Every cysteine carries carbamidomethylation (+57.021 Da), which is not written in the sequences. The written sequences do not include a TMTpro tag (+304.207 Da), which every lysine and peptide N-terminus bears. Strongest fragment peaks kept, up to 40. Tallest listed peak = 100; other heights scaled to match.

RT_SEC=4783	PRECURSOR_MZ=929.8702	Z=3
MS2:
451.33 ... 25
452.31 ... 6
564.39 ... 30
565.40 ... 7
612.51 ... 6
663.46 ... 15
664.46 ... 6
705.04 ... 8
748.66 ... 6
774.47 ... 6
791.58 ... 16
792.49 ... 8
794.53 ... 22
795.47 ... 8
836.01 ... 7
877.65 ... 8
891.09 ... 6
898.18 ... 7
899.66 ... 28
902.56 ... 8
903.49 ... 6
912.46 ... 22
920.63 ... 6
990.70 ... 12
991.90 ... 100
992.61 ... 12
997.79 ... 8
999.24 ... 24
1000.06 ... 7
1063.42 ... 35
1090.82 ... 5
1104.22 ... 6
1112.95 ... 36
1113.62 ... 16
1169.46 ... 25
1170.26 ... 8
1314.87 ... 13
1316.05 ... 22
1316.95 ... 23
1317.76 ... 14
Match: GKPGFQGQSSSQAQQVIK (very strong, 99%)
Chemical formula: C104[13C]21H206N28[15N]6O36 | Monoisotopic mass: 2786.5861 Da | Taxon: Homo sapiens | Residues the ladder does not order: G1-K2, P3-Q6, G7-Q8, S10-Q12, A13-Q14
Fragment ions: y1 (451.33), y1 M+1 (452.31), y2 (564.39), y2 M+1 (565.40), b6++ (612.51), y3 (663.46), y3 M+1 (664.46), b8++ (705.04), b9++ (748.66), y4 (791.58), y4 M+1 (792.49), b2 (794.53), b2 M+1 (795.47), b12++ (899.66), y5-NH3 (902.56), y6 (990.70), y16++ (997.79), b14++ (999.24), b15++ (1063.42), b16++ (1112.95), b17++ (1169.46)

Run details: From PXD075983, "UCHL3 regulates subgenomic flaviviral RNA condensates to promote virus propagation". The biological source of the sample is Homo sapiens. Recorded for this sample: strain: HEK293; material: streptavidin pulldown of cell lysate; extract: biotinylated proteins (BASU proximity labelling, streptavidin enrichment); mixed conditions: ZIKV sfRNA-BoxB or control RNA motif, Zika virus or mock infection. Cleaved with trypsin. Setup: Q Exactive HF, CID. Fragment masses are of low resolution, good to about 0.5 m/z.